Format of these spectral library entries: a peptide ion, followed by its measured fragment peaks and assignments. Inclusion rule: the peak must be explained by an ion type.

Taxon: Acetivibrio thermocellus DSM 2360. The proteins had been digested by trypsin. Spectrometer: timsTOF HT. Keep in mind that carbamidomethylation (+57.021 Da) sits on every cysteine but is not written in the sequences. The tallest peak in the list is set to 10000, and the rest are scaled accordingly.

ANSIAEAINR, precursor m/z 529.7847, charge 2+
873.476 ... 2321 "y8";
752.398 ... 653 "b8-H2O";
673.362 ... 10000 "y6";
602.326 ... 3438 "y5";
585.303 ... 1078 "y5-NH3";
520.782 ... 905 "parent-H2O 2+";
473.282 ... 1400 "y4";
273.117 ... 1259 "b3"
Reliability: 99%

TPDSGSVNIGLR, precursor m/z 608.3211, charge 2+
1114.582 ... 778 "y11";
1017.529 ... 5618 "y10";
902.504 ... 6218 "y9";
871.413 ... 1009 "b9";
815.475 ... 3926 "y8";
758.447 ... 3362 "y7";
671.421 ... 2319 "y6";
644.283 ... 624 "b7";
599.312 ... 4129 "parent-H2O 2+";
572.352 ... 4635 "y5";
557.797 ... 10000 "y11 2+";
548.792 ... 3628 "y11-H2O 2+";
500.269 ... 534 "y10-H2O 2+";
458.314 ... 1120 "y4";
444.171 ... 587 "int(PDSGS)";
401.165 ... 2935 "b4";
383.158 ... 1243 "b4-H2O";
345.224 ... 1837 "y3";
314.135 ... 2478 "b3"
Reliability: 99%

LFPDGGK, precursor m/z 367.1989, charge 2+
620.302 ... 1381 "y6";
473.235 ... 10000 "b4";
455.224 ... 1427 "b4-H2O";
376.184 ... 3752 "y4";
358.172 ... 409 "y4-H2O";
327.132 ... 707 "int(PDGG)";
270.111 ... 611 "int(PDG)";
261.158 ... 3577 "b2";
233.169 ... 477 "a2";
213.089 ... 238 "int(PD)";
186.124 ... 275 "y2-H2O"
Reliability: 90%

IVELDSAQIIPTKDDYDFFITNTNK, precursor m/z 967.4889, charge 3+
1344.646 ... 3994 "y23 2+";
1280.132 ... 1269 "y22 2+";
1223.585 ... 3608 "y21 2+";
1166.058 ... 1046 "y20 2+";
1162.573 ... 766 "b20 2+";
1087.044 ... 1575 "y18 2+";
1082.607 ... 992 "b10";
1065.597 ... 873 "b10-NH3";
1023.509 ... 1798 "b18-H2O 2+";
1023.005 ... 789 "y17 2+";
984.513 ... 1565 "y8";
969.523 ... 2208 "b9";
961.811 ... 2454 "parent-NH3 3+";
961.481 ... 749 "parent-H2O 3+";
958.976 ... 1115 "b17 2+";
909.926 ... 10000 "y15 2+";
901.429 ... 1325 "y15-NH3 2+";
856.445 ... 1425 "b8";
837.445 ... 2806 "y7";
728.385 ... 2840 "b7";
710.373 ... 1511 "b7-H2O";
690.380 ... 1242 "y6";
577.294 ... 3914 "y5";
570.311 ... 2707 "b5";
455.289 ... 1644 "b4";
342.205 ... 4669 "b3";
314.207 ... 716 "a3";
213.161 ... 1609 "b2";
185.167 ... 733 "a2"
Reliability: 99%